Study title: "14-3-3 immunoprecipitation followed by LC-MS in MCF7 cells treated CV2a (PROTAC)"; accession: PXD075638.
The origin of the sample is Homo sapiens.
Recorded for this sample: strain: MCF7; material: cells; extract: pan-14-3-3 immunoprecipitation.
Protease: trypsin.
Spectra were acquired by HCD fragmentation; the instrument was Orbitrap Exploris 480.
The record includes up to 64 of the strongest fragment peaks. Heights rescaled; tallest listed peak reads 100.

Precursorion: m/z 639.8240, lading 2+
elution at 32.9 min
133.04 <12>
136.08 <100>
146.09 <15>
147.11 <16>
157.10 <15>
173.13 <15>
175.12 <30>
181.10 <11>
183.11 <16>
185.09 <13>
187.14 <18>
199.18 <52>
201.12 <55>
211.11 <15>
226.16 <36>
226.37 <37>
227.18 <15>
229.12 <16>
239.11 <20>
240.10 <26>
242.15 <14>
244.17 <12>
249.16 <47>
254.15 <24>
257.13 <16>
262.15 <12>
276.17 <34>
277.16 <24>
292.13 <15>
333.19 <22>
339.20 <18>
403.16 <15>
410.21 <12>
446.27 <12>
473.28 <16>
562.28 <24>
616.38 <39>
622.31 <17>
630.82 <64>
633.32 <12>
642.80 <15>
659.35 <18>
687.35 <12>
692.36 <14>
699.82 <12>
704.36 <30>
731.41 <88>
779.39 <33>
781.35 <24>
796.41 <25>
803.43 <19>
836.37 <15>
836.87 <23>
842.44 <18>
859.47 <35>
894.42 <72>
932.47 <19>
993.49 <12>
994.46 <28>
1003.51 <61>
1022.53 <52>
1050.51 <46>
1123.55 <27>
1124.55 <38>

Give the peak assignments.
175.12  y1 +R
262.15  y2 +S
333.19  y3 +A
446.27  y4 +L
616.38  y6 +GL
731.41  y7 +N[Deamidated]
859.47  y8 +Q
1022.53  y9 +Y
257.13  b2 +QQ
842.44  y8-NH3
239.11  b2-H2O
240.10  b2-NH3
403.16  b3-NH3
630.82  prec-H2O++
136.08  Y immonium

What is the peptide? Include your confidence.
{"QQYQN[Deamidated]GLLASR": "very high, 99%"}